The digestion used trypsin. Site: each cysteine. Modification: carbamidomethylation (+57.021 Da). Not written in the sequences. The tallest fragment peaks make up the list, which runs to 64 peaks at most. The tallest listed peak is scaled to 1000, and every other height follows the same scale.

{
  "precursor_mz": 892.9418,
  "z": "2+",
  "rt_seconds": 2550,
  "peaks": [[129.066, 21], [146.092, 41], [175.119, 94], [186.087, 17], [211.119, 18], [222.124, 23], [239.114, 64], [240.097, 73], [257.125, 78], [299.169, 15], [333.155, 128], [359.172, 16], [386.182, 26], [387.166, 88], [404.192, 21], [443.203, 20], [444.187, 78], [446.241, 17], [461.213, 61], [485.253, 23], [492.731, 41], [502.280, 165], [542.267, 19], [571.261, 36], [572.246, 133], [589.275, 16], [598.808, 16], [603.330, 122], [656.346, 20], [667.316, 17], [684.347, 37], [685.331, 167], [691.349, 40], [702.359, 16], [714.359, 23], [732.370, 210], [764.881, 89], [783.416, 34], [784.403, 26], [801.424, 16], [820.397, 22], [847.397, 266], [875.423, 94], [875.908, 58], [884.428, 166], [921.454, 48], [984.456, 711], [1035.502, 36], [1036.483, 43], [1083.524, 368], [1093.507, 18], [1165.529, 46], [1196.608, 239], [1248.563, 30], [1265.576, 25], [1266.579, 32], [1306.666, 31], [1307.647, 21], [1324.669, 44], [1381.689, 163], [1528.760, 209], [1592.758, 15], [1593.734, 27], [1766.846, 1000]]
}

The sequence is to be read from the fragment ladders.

In neutral form, the 2+ precursor at m/z 892.9418 has a mass of 1783.869 Da.

The y ions, taken from the C-terminus, build up from water plus a proton (19.018):
y1 175.119: +156.101 = R
y(n) 502.280: +327.161 = a stretch that the mass alone does not identify
y(n) 603.330: +101.050 = T
y(n) 732.370: +129.040 = E
y(n) 847.397: +115.027 = D
y(n) 984.456: +137.059 = H
y(n) 1083.524: +99.068 = V
y(n) 1196.608: +113.084 = L/I
y(n) 1324.669: +128.061 = Q
y(n) 1381.689: +57.020 = G
y(n) 1528.760: +147.071 = F
The whole peptide (MH+) lies 256.12 above the last y ion, matching possibly Q + Q

We read the b series from the N-terminus, starting from a proton (1.007):
b2 257.125: +256.118 = possibly Q + Q
b3 404.192: +147.067 = F
b4 461.213: +57.021 = G
b5 589.275: +128.062 = Q
b6 702.359: +113.084 = L/I
b7 801.424: +99.065 = V

Sequence with mass gaps: <gap 256.118>FGQLVHDET<gap 327.161>R. Any L could be I.

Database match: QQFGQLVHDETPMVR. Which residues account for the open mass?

256.118 = QQ (calculated 256.117)
327.161 = PMV (calculated 327.162)
Peptide mass: 1783.868 Da (calculated).

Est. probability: 99%
Peak annotations: 175.119 -> y1, 186.087 -> internal GQ, 239.114 -> b2-H2O, 240.097 -> b2-NH3, 257.125 -> b2, 299.169 -> internal GQL, 333.155 -> internal QFG, 386.182 -> b3-H2O, 387.166 -> b3-NH3, 404.192 -> b3, 443.203 -> b4-H2O, 444.187 -> b4-NH3, 446.241 -> internal FGQL, 461.213 -> b4, 485.253 -> y4-NH3, 492.731 -> y8^2, 502.280 -> y4, 542.267 -> y9^2, 571.261 -> b5-H2O, 572.246 -> b5-NH3, 589.275 -> b5, 598.808 -> y10^2, 603.330 -> y5, 684.347 -> b6-H2O, 685.331 -> b6-NH3, 691.349 -> y12^2, 702.359 -> b6, 714.359 -> y6-H2O, 732.370 -> y6, 764.881 -> y13^2, 783.416 -> b7-H2O, 784.403 -> b7-NH3, 801.424 -> b7, 820.397 -> y14-NH3^2, 847.397 -> y7, 884.428 -> parent-NH3^2, 921.454 -> b8-NH3, 984.456 -> y8, 1035.502 -> b9-H2O, 1036.483 -> b9-NH3, 1083.524 -> y9, 1165.529 -> b10-NH3, 1196.608 -> y10, 1266.579 -> b11-NH3, 1306.666 -> y11-H2O, 1307.647 -> y11-NH3, 1324.669 -> y11, 1381.689 -> y12, 1528.760 -> y13, 1592.758 -> b14-H2O, 1593.734 -> b14-NH3